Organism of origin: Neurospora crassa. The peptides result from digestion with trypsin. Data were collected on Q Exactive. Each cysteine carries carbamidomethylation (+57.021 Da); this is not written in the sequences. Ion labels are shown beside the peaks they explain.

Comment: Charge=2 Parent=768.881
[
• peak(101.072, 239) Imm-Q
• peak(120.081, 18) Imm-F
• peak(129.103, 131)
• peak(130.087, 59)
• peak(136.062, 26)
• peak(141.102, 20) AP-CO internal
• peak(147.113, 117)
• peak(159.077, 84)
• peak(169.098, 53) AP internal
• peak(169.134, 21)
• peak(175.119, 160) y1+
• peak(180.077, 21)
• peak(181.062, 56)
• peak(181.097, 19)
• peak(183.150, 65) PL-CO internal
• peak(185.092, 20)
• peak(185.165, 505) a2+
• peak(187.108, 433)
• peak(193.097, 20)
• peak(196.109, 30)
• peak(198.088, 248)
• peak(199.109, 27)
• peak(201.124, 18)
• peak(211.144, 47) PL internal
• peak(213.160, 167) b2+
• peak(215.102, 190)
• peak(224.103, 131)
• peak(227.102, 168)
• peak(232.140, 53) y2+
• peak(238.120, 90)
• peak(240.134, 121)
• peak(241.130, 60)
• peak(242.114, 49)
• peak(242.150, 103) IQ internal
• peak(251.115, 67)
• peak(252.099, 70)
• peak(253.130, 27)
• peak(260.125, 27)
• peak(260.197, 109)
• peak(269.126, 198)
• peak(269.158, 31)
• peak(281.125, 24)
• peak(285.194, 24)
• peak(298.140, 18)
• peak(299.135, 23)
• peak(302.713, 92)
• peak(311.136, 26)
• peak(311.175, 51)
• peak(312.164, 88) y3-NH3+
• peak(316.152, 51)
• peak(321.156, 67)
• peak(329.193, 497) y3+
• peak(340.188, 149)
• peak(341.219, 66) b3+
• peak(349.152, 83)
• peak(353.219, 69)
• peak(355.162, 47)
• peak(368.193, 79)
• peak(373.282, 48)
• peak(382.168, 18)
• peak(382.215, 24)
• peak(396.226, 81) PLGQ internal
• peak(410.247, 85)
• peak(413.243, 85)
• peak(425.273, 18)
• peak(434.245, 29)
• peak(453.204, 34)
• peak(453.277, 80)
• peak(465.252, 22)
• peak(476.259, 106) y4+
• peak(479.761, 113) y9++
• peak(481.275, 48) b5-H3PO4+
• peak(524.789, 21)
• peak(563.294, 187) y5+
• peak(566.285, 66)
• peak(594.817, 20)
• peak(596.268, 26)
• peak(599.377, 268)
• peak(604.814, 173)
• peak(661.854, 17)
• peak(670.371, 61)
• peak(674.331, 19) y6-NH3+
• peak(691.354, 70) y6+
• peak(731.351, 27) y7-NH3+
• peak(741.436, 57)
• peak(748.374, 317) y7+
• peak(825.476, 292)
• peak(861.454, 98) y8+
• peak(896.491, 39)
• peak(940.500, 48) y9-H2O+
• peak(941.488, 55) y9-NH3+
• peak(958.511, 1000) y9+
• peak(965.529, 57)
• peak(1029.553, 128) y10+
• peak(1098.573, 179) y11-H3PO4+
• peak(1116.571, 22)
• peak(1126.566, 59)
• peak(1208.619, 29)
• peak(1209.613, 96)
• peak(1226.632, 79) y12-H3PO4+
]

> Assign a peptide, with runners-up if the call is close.
VIQS[Phospho]APLGQSFPGR 0.99

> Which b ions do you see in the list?
b2 and b3.